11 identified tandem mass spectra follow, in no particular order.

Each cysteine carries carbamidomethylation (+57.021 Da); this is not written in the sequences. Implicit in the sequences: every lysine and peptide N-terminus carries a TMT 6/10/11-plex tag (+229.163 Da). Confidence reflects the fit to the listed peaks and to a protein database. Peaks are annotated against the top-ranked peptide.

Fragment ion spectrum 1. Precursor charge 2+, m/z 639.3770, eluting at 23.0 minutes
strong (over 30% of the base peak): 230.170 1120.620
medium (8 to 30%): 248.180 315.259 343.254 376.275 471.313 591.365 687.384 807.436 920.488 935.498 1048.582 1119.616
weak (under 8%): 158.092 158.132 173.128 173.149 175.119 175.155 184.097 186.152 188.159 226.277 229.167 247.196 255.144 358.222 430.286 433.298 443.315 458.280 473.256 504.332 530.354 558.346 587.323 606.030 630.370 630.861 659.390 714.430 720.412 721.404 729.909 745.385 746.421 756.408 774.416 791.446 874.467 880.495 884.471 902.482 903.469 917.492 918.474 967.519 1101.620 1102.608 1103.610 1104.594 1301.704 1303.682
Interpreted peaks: y1 +K = 376.275 | y2 +Q = 504.332 | y3 +S = 591.365 | y4 +E = 720.412 | y5 +S = 807.436 | y6 +Q = 935.498 | b1 +L = 343.254 | b2 +Q = 471.313 | b3 +S = 558.346 | b4 +E = 687.384 | b5 +S = 774.416 | b6 +Q = 902.482 | y6-H2O = 917.492 | y6-NH3 = 918.474 | b5-H2O = 756.408 | b6-H2O = 884.471 | a1 = 315.259 | a2 = 443.315 | a3 = 530.354 | a4 = 659.390 | a5 = 746.421 | p-H2O++ = 630.370 | p-NH3++ = 630.861 | tag ion = 230.170
Top hit: LQSESQK, probability 99%
Bonds covered: 6 of 6
From protein: Conserved oligomeric Golgi complex subunit 6 (COG6, Q9Y2V7)
Residues the ladder does not order: none

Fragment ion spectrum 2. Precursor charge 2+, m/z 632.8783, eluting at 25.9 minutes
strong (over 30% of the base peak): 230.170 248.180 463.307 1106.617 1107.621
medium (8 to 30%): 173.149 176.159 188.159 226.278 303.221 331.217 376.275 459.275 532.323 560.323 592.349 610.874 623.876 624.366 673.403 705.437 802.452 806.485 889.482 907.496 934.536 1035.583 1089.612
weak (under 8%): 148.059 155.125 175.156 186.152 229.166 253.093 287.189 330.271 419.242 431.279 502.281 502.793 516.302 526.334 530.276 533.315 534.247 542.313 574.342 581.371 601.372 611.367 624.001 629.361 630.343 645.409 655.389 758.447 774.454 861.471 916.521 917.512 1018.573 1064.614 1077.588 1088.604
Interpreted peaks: y1 +K = 376.275 | y2 +S = 463.307 | y3 +E = 592.349 | y4 +L = 705.437 | y5 +T = 806.485 | y6 +Q = 934.536 | b1 +T = 331.217 | b2 +Q = 459.275 | b3 +T = 560.323 | b4 +L = 673.403 | b5 +E = 802.452 | b6 +S = 889.482 | y3-H2O = 574.342 | y6-H2O = 916.521 | y6-NH3 = 917.512 | b3-H2O = 542.313 | b4-H2O = 655.389 | a1 = 303.221 | a2 = 431.279 | a3 = 532.323 | a4 = 645.409 | a5 = 774.454 | p-H2O++ = 623.876 | p-NH3++ = 624.366 | tag ion = 230.170
Top hit: TQTLESK, probability 99%
Bonds covered: 6 of 6
From protein: Kinesin-like protein KIF15 (KIF15, Q9NS87)
Residues the ladder does not order: none

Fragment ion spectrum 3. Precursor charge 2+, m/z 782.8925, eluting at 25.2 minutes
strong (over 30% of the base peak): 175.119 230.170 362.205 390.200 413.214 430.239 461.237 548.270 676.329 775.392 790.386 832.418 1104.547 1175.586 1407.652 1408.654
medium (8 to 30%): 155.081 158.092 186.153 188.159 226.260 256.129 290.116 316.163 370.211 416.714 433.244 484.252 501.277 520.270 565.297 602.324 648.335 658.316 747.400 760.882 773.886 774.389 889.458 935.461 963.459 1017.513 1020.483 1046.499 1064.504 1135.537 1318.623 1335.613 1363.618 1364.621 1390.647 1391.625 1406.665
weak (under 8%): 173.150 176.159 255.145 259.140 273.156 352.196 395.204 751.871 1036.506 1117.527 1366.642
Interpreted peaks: y1 +R = 175.119 | y4 +PGT = 430.239 | y5 +A = 501.277 | y6 +T = 602.324 | y8 +GM = 790.386 | y9 +V = 889.458 | y10 +Q = 1017.513 | y11 +S = 1104.547 | y12 +A = 1175.586 | b1 +C = 390.200 | b2 +A = 461.237 | b3 +S = 548.270 | b4 +Q = 676.329 | b5 +V = 775.392 | b6 +G = 832.418 | b7 +M = 963.459 | b8 +T = 1064.504 | b9 +A = 1135.537 | y1-NH3 = 158.092 | y2-NH3 = 259.140 | y3-NH3 = 316.163 | y4-NH3 = 413.214 | y5-NH3 = 484.252 | b4-H2O = 658.316 | b8-H2O = 1046.499 | b9-H2O = 1117.527 | a1 = 362.205 | a2 = 433.244 | a3 = 520.270 | a4 = 648.335 | a5 = 747.400 | a7 = 935.461 | a8 = 1036.506 | p-H2O++ = 773.886 | int. PG = 155.081 | int. PGT = 256.129 | int. GMT = 290.116 | tag ion = 230.170 | p-H2O++ M+1 = 774.389
Top hit: CASQVGMTAPGTR, probability 99%
Bonds covered: 10 of 12
From protein: Calponin-2 (CNN2, Q99439)
Residues the ladder does not order: P10-T12

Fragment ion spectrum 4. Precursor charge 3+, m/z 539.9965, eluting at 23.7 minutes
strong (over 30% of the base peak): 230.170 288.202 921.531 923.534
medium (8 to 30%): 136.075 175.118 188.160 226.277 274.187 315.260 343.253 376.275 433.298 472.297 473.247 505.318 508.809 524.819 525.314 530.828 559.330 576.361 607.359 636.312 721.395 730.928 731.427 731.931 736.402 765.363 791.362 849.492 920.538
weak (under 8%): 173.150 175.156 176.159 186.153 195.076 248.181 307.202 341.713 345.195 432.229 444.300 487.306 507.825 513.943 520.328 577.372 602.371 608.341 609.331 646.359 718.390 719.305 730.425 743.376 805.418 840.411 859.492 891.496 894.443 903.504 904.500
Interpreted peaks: y1 +K = 376.275 | y2 +E = 505.318 | y3 +P = 602.371 | b2 +SD = 432.229 | b5++ +QVK = 508.809 | y2-H2O = 487.306 | tag ion = 230.170
Top hit: SDQVKPEK, probability 90%
Bonds covered: 4 of 7
From protein: E3 ubiquitin-protein ligase Praja-1 (PJA1, Q8NG27)
Residues the ladder does not order: S1-D2, Q3-K5

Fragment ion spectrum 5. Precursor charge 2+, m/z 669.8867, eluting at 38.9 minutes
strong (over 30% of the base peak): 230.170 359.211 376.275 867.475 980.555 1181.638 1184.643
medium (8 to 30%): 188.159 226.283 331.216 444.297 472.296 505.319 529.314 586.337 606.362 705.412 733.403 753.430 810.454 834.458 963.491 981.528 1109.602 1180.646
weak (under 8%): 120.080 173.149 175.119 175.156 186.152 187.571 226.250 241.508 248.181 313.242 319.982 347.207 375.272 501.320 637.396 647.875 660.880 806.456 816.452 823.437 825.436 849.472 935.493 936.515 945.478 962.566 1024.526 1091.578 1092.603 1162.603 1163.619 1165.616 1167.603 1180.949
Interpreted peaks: y1 +K = 376.275 | y2 +E = 505.319 | y3 +T = 606.362 | y4 +F = 753.430 | y5 +G = 810.454 | y6 +G = 867.475 | y7 +L = 980.555 | b1 +E = 359.211 | b2 +L = 472.296 | b3 +G = 529.314 | b4 +G = 586.337 | b5 +F = 733.403 | b6 +T = 834.458 | b7 +E = 963.491 | y6-H2O = 849.472 | b6-H2O = 816.452 | b7-H2O = 945.478 | a1 = 331.216 | a2 = 444.297 | a3 = 501.320 | a5 = 705.412 | a6 = 806.456 | p-H2O++ = 660.880 | imm(F) = 120.080 | tag ion = 230.170
Top hit: ELGGFTEK, probability 99%
Bonds covered: 7 of 7
From protein: Translocator protein (TSPO, P30536)
Residues the ladder does not order: none

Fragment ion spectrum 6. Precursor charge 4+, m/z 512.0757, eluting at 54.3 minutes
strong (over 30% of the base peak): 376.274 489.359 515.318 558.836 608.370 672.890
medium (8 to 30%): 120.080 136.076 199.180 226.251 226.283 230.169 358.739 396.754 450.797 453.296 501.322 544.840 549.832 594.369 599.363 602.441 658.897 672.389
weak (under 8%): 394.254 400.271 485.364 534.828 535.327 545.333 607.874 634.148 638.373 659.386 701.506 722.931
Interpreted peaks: y1 +K = 376.274 | y2 +I = 489.359 | y3 +L = 602.441 | y4 +V = 701.506 | b2++ +KE = 358.739 | b3++ +A = 394.254 | b4++ +L = 450.797 | b5++ +E = 515.318 | b6++ +S = 558.836 | b7++ +V = 608.370 | b8++ +E = 672.890 | b6-H2O++ = 549.832 | b7-H2O++ = 599.363 | tag ion = 230.169
Top hit: KEALESVEVLIK, probability 99%
Bonds covered: 10 of 11
From protein: Cytoskeleton-associated protein 5 (CKAP5, Q14008)
Residues the ladder does not order: K1-E2

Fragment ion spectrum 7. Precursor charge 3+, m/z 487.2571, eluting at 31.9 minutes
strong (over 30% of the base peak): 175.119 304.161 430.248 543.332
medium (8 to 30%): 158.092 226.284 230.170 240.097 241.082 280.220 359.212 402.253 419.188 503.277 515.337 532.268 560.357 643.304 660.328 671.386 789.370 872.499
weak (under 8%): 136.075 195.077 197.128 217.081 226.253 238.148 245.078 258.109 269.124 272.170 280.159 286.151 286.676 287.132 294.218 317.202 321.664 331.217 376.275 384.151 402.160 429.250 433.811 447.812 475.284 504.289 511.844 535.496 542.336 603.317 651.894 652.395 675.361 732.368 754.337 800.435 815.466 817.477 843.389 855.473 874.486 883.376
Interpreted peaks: y1 +R = 175.119 | y2 +E = 304.161 | y3 +D = 419.188 | y4 +L = 532.268 | y5 +Q = 660.328 | y6 +E = 789.370 | b1 +E = 359.212 | b2 +A = 430.248 | b3 +L = 543.332 | b4 +Q = 671.386 | b5 +E = 800.435 | y1-NH3 = 158.092 | y2-H2O = 286.151 | y2-NH3 = 287.132 | y3-NH3 = 402.160 | y5-NH3 = 643.304 | y5-H2O++ = 321.664 | a1 = 331.217 | a2 = 402.253 | a3 = 515.337 | int. DE-CO = 217.081 | int. QE-H2O = 240.097 | int. DE = 245.078 | int. QE = 258.109 | tag ion = 230.170
Top hit: EALQEQLDER, probability 99%
Bonds covered: 9 of 9
From protein: Golgin subfamily A member 4 (GOLGA4, Q13439)
Residues the ladder does not order: none

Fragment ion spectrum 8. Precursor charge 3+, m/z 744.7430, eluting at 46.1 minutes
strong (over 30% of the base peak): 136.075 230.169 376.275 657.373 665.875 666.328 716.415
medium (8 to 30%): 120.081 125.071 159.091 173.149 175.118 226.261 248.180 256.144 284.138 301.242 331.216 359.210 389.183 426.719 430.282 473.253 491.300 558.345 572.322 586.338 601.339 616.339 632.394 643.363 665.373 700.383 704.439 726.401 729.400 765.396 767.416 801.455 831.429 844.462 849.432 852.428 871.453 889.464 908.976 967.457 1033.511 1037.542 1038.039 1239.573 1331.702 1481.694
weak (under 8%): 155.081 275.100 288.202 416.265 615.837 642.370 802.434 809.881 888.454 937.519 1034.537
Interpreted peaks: y1 +R = 175.118 | y3 +LQ = 416.265 | y13++ = 937.519 | b1 +E = 359.210 | b3 +LE = 601.339 | b4 +Q = 729.400 | b10++ = 844.462 | b11++ +E = 908.976 | a1 = 331.216 | tag ion = 230.169
Top hit: ELEQLKTEEEELQR, probability 90%
Bonds covered: 6 of 13
From protein: Outer kinetochore KNL1 complex subunit KNL1 (KNL1, Q8NG31)
Residues the ladder does not order: L2-E3, L5-E10, L12-Q13

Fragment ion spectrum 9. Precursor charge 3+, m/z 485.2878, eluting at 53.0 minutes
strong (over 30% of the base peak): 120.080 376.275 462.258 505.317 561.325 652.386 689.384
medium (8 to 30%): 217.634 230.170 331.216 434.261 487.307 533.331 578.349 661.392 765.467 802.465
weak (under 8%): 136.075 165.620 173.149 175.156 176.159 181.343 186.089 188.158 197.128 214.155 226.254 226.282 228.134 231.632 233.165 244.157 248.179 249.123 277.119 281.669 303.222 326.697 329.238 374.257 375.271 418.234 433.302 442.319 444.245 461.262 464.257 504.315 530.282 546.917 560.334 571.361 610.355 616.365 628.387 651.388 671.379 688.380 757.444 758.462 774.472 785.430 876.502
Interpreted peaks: y1 +K = 376.275 | y2 +E = 505.317 | y3 +F = 652.386 | y3++ = 326.697 | y4 +L = 765.467 | b1 +T = 331.216 | b2 +M = 462.258 | b3 +V = 561.325 | b4 +Q = 689.384 | b5 +L = 802.465 | y2-H2O = 487.307 | y2-H2O++ = 244.157 | y5-NH3 = 876.502 | b2-H2O = 444.245 | b4-H2O = 671.379 | a1 = 303.222 | a2 = 434.261 | a3 = 533.331 | a4 = 661.392 | a5 = 774.472 | int. VQ = 228.134 | int. FE-CO = 249.123 | int. FE = 277.119 | imm(F) = 120.080 | tag ion = 230.170
Top hit: TMVQLFEK, probability 99%
Bonds covered: 7 of 7
From protein: Signal recognition particle receptor subunit alpha (SRPRA, P08240)
Residues the ladder does not order: none

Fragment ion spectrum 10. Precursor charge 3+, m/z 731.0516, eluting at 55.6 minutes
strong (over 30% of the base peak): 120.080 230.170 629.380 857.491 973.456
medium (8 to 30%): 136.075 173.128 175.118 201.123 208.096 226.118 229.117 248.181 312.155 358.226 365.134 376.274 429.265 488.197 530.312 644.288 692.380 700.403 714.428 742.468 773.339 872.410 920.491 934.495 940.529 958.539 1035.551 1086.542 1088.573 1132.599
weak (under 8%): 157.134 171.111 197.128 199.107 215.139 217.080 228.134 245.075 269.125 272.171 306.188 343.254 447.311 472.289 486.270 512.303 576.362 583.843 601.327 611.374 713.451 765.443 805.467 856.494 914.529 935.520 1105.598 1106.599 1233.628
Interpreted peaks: y4 = 488.197 | y6 +ER = 773.339 | y7 +V = 872.410 | y8 +T = 973.456 | y9 +L = 1086.542 | b1 +Q = 358.226 | b2 +A = 429.265 | b3 +T = 530.312 | b4 +V = 629.380 | b5 +L = 742.468 | b6 +D = 857.491 | b7 +T = 958.539 | b8 +F = 1105.598 | y2-H2O = 245.075 | b3-H2O = 512.303 | b4-H2O = 611.374 | b7-H2O = 940.529 | b8-NH3 = 1088.573 | int. TV-CO = 173.128 | int. LT-H2O = 197.128 | int. TV = 201.123 | int. LT = 215.139 | int. DT = 217.080 | int. PQ = 226.118 | int. LD = 229.117 | int. TVER = 486.270 | imm(F) = 120.080 | tag ion = 230.170 | b8 M+1 = 1106.599
Top hit: QATVLDTFLTVERPQED, probability 99%
Bonds covered: 12 of 16
From protein: Dysbindin domain-containing protein 1 (DBNDD1, Q9H9R9)
Residues the ladder does not order: E12-R13, P14-D17

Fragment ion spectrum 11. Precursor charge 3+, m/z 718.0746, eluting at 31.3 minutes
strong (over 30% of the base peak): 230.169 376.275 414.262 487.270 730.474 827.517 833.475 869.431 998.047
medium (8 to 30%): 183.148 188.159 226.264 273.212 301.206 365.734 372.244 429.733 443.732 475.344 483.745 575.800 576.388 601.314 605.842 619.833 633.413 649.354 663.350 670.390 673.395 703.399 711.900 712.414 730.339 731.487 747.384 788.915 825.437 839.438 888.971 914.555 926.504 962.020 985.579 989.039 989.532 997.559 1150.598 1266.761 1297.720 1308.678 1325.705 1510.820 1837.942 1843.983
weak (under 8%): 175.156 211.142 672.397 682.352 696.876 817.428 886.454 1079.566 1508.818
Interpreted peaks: y1 +K = 376.275 | y2 +V = 475.344 | y3 +T = 576.388 | y4 +G = 633.413 | y5 +P = 730.474 | y5++ = 365.734 | y6 +P = 827.517 | y6++ = 414.262 | y7 +S = 914.555 | y8 +A = 985.579 | y11 +PLA = 1266.761 | y15++ = 833.475 | y17++ +AD = 926.504 | b1 +A = 301.206 | b2 +A = 372.244 | b3 +D = 487.270 | b5 +GG = 601.314 | b7 +ER = 886.454 | b7++ = 443.732 | b11++ = 619.833 | b12 +S = 1325.705 | b12++ = 663.350 | b15++ +PPG = 788.915 | b16++ +T = 839.438 | b17++ +V = 888.971 | b7-NH3 = 869.431 | b8-NH3++ = 483.745 | b9-NH3 = 1079.566 | b10-NH3 = 1150.598 | b10-NH3++ = 575.800 | b12-NH3 = 1308.678 | a1 = 273.212 | int. PL-CO = 183.148 | int. PL = 211.142 | tag ion = 230.169
Top hit: AADGGERPLAASPPGTVK, probability 99%
Bonds covered: 13 of 17
From protein: Protein Wiz (WIZ, O95785)
Residues the ladder does not order: E6-R7, P8-A10

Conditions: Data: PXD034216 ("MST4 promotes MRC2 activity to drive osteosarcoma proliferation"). The sample was sourced from Homo sapiens. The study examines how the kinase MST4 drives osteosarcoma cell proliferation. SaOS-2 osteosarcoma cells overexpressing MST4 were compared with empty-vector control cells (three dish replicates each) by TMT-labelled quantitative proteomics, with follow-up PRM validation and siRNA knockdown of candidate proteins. Experimental condition: strain: SaOS-2; material: osteosarcoma cells; tmt mix: MST4 overexpression and empty vector control, three replicates each. enzyme=trypsin. Fragmentation: HCD; instrument: Orbitrap Fusion.